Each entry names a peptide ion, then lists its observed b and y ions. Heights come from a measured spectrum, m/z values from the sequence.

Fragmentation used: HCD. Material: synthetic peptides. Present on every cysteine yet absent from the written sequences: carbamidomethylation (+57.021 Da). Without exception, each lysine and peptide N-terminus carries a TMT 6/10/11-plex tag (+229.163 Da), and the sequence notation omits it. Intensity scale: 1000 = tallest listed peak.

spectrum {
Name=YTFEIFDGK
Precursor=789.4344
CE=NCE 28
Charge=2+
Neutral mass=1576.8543
ProductMz,I,ion
433.297,1000,y2
1145.572,350,b7
393.234,270,b1
770.392,260,b4
695.393,180,y4
808.477,150,y5
494.281,140,b2
883.476,140,b5
1185.635,120,y8
548.324,100,y3
641.350,90,b3
1084.588,80,y7
937.519,60,y6
1030.545,50,b6
376.276,40,y1
}

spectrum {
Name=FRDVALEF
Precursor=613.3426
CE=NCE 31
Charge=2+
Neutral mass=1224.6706
ProductMz,I,ion
530.803,1000,b7^2+
466.282,350,b6^2+
166.086,240,y1
409.740,200,b5^2+
931.556,190,b6
818.472,180,b5
1060.599,160,b7
648.367,130,b3
374.221,80,b4^2+
295.129,60,y2
747.435,40,b4
408.213,20,y3
533.340,20,b2
578.318,20,y5
}

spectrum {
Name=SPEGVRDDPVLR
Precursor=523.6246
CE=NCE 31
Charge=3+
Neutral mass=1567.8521
ProductMz,I,ion
543.275,1000,b8^2+
484.324,520,y4
513.788,180,y9^2+
697.878,130,b11^2+
641.335,120,b10^2+
175.119,110,y1
485.761,50,b7^2+
600.319,50,b4
317.202,30,b1
599.351,30,y5
428.248,20,b6^2+
591.801,20,b9^2+
626.836,20,y11^2+
699.387,20,b5
714.378,20,y6
}